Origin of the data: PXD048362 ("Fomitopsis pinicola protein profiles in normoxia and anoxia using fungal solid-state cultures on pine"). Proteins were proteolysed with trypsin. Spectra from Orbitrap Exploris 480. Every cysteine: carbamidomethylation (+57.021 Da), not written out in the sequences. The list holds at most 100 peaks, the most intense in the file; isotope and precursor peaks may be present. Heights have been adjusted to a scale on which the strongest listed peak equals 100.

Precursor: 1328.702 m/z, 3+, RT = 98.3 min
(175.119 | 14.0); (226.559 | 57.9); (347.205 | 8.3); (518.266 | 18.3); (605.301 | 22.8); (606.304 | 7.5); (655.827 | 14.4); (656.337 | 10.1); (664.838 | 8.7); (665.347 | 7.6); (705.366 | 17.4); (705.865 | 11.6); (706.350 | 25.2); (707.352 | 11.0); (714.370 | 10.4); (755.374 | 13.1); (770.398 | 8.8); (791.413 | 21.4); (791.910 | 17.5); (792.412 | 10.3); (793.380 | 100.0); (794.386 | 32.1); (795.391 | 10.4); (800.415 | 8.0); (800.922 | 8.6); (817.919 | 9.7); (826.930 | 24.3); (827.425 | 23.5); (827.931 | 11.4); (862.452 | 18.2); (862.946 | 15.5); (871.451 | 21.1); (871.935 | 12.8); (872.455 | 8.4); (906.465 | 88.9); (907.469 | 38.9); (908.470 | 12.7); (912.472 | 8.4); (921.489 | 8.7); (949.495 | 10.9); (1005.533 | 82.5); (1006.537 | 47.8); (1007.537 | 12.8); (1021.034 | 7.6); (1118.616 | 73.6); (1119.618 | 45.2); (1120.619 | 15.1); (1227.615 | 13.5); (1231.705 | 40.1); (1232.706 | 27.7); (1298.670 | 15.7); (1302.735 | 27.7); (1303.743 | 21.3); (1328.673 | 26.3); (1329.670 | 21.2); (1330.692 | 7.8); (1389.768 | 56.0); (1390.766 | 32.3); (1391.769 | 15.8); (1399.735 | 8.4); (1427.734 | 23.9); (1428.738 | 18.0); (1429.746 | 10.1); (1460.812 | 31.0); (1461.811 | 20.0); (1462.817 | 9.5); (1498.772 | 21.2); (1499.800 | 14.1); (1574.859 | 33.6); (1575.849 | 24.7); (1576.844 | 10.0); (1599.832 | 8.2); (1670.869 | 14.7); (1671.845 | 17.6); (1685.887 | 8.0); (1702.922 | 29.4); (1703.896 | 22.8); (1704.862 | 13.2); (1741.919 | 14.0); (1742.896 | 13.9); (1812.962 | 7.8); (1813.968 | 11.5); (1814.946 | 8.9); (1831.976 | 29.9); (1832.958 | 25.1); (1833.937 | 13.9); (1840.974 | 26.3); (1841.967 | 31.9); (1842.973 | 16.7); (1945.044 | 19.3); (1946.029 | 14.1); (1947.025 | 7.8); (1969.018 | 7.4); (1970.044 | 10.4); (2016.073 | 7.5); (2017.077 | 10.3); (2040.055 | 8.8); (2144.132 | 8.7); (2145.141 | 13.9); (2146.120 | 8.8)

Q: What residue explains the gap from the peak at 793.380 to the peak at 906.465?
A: Gap of 113.085 observed, consistent with residue mass 113.084 for leucine or isoleucine (L/I).

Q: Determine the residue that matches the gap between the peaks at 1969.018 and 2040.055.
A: The residue matching the gap of 71.037 is alanine (A), residue mass 71.037.

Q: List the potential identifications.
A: LTTPRPTETTETVATAAVGAALEQNASAIIVLSTSGNTAR, probability 99%

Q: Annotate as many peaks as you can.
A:
175.119	y1
347.205	y3
518.266	y5
605.301	y6
606.304	y6 13C
655.827	b12-H2O^2+
656.337	b12-NH3^2+
664.838	b12^2+
705.366	b13-H2O^2+
705.865	b13-H2O^2+ 13C
706.350	y7
707.352	y7 13C
714.370	b13^2+
791.413	b15-H2O^2+
791.910	b15-H2O^2+ 13C
792.412	b15-H2O^2+ 13C2
793.380	y8
794.386	y8 13C
795.391	y8 13C2
800.415	b15^2+
800.922	b15^2+ 13C
826.930	b16-H2O^2+
827.425	b16-H2O^2+ 13C
827.931	b16-H2O^2+ 13C2
862.452	b17-H2O^2+
862.946	b17-H2O^2+ 13C
871.451	b17^2+
906.465	y9
907.469	y9 13C
908.470	y9 13C2
912.472	b18-NH3^2+
949.495	b19^2+
1005.533	y10
1006.537	y10 13C
1007.537	y10 13C2
1118.616	y11
1119.618	y11 13C
1120.619	y11 13C2
1227.615	b11
1231.705	y12
1232.706	y12 13C
1302.735	y13
1303.743	y13 13C
1389.768	y14
1390.766	y14 13C
1391.769	y14 13C2
1399.735	a13
1427.734	b13
1428.738	b13 13C
1429.746	b13 13C2
1460.812	y15
1461.811	y15 13C
1462.817	y15 13C2
1498.772	b14
1574.859	y16
1575.849	y16 13C
1576.844	y16 13C2
1599.832	b15
1670.869	b16
1685.887	y17-NH3
1702.922	y17
1741.919	b17
1812.962	a18
1813.968	y18-H2O
1814.946	y18-NH3
1831.976	y18
1840.974	b18
1841.967	b18 13C
1842.973	b18 13C2
1945.044	y19
1969.018	b20
2016.073	y20
2017.077	y20 13C
2040.055	b21
2144.132	y22
2145.141	y22 13C